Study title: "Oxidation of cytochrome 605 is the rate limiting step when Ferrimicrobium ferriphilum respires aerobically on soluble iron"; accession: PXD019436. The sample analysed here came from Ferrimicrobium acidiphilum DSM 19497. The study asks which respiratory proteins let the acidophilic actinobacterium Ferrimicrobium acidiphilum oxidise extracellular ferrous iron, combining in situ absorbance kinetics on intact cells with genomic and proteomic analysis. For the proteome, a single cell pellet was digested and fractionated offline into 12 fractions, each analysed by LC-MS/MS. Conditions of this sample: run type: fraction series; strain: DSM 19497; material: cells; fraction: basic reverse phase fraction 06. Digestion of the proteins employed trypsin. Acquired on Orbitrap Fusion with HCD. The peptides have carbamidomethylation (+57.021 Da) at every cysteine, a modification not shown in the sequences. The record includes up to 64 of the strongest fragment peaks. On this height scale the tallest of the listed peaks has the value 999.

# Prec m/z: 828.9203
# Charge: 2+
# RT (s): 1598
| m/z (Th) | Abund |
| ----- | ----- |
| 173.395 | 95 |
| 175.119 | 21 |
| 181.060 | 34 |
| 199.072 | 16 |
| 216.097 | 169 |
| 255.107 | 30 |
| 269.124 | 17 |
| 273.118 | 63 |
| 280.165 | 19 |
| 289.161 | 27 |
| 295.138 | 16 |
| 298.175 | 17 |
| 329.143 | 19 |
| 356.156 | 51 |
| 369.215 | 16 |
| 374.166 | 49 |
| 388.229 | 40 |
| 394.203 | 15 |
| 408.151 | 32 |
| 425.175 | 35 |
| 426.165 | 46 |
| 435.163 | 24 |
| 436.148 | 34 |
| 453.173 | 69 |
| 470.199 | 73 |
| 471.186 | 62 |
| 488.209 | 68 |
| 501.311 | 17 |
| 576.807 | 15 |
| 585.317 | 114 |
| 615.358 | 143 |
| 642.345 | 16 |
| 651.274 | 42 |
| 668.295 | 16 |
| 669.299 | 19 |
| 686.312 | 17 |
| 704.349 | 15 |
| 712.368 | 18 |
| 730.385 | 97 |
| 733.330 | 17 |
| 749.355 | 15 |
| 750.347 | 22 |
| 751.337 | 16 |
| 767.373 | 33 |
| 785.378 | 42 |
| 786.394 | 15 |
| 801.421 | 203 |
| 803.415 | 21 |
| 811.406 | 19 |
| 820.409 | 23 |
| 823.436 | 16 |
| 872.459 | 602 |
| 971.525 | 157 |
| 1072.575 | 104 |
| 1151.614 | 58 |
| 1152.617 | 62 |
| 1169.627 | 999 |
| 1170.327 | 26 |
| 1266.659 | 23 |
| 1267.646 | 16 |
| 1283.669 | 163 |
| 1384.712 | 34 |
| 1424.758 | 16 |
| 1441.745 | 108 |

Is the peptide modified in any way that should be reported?
No, nothing to report.

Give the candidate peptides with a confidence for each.
SQGTNPTVAADNLVNR
Est. probability: 0.99

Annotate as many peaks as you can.
1169.627	y(11)
872.459	y(8)
801.421	y(7)
216.097	b(2)
1283.669	y(12)
971.525	y(9)
615.358	y(5)
585.317	y(11)²⁺
1441.745	y(14)
1072.575	y(10)
730.385	y(6)
470.199	b(5)-H2O
488.209	b(5)
273.118	b(3)
471.186	b(5)-NH3
1152.617	y(11)-H2O iso1
1151.614	y(11)-H2O
356.156	b(4)-H2O
374.166	b(4)
785.378	b(8)
388.229	y(3)
1384.712	y(13)
767.373	b(8)-H2O
255.107	b(3)-H2O
289.161	y(2)
820.409	parent-NH3²⁺
175.119	y(1)
280.165	PTV-H2O internal
712.368	y(6)-H2O
501.311	y(4)
298.175	PTV internal
686.312	b(7)
668.295	b(7)-H2O
642.345	y(12)²⁺
369.215	PTVA internal
199.072	b(2)-NH3
576.807	y(11)-NH3²⁺